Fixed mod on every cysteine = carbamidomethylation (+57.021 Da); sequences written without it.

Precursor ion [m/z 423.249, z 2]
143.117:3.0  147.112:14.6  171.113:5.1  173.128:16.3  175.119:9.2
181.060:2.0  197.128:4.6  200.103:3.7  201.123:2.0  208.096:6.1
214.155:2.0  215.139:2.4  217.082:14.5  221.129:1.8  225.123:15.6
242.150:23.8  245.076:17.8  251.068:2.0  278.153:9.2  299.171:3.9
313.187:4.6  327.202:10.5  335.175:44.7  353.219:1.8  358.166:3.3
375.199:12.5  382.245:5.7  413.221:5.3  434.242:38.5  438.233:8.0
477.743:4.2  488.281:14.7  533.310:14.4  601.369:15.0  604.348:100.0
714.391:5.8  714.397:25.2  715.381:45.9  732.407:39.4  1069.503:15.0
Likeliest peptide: IQAVVGMK (0.99)
Modified residues: none
Molecular formula: C37H68N10O10S
Calculated mass: 844.4841 Da
Matched intensity: 66%
Backbone bonds with an ion: 7 of 7
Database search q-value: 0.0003
Protein match: Vitellogenin-1 (vit-1, P55155)
Location: 912-919
Protein's organism: Caenorhabditis elegans
Observed mass: 844.483 Da
Order not shown by the fragments: none
Peak identities: 604.348 (y6) | 715.381 (y7-NH3) | 335.175 (y3) | 732.407 (y7) | 434.242 (y4) | 242.150 (b2) | 225.123 (b2-NH3) | 147.112 (y1) | 533.310 (y5) | 327.202 (int AVVG) | 278.153 (y2) | 171.113 (int AV) | 313.187 (b3) | 299.171 (int QAV) | 200.103 (int QA) | 143.117 (int AV-CO) | 214.155 (a2)

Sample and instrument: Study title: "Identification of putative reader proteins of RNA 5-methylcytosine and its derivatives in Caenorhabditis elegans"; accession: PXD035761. Source organism: Caenorhabditis elegans. Experimental condition: material: whole worm lysate, RNA bait pulldown; time: gravid adult; medium: NGM plates with E. coli HB101. Peptides were produced with trypsin as the protease. Source instrument: Q Exactive. The peak lists were processed by MaxQuant, which moves fragments of known charge to their 1+ m/z.